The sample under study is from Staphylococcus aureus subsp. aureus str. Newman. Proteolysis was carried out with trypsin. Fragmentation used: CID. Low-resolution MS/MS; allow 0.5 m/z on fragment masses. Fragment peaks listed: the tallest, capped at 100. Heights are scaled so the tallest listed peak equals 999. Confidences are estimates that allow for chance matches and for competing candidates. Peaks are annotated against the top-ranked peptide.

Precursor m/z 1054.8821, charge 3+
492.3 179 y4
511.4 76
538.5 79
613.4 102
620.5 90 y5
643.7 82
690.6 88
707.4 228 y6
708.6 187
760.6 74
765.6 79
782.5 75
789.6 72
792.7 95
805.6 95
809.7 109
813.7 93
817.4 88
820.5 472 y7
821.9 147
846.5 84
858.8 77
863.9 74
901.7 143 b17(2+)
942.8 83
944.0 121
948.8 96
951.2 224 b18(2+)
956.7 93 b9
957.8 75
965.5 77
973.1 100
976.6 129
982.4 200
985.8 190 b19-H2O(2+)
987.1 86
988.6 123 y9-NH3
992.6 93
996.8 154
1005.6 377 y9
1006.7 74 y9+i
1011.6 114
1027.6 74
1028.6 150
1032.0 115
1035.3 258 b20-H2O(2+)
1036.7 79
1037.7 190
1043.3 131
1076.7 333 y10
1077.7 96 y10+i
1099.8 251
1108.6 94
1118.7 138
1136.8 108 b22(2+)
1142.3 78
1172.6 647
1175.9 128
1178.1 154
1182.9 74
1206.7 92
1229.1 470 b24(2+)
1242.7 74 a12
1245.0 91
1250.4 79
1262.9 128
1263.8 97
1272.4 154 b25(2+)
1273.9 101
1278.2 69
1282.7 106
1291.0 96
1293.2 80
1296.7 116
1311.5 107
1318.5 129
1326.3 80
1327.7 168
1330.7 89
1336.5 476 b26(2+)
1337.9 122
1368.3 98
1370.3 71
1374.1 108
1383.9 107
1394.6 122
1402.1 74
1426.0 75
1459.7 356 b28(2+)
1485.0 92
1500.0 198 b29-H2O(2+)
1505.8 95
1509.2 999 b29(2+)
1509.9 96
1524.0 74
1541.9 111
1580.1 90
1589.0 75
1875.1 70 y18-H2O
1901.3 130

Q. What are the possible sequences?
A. IEGSLEEVVKDADVFIGVSVANALSQDMVK
Certainty: secure

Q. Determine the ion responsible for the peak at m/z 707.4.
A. The peak at m/z 707.4 comes from y6, that is, the last 6 residues (SQDMVK), charge 1+.

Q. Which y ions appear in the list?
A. y4, y5, y6, y7, y9 and y10.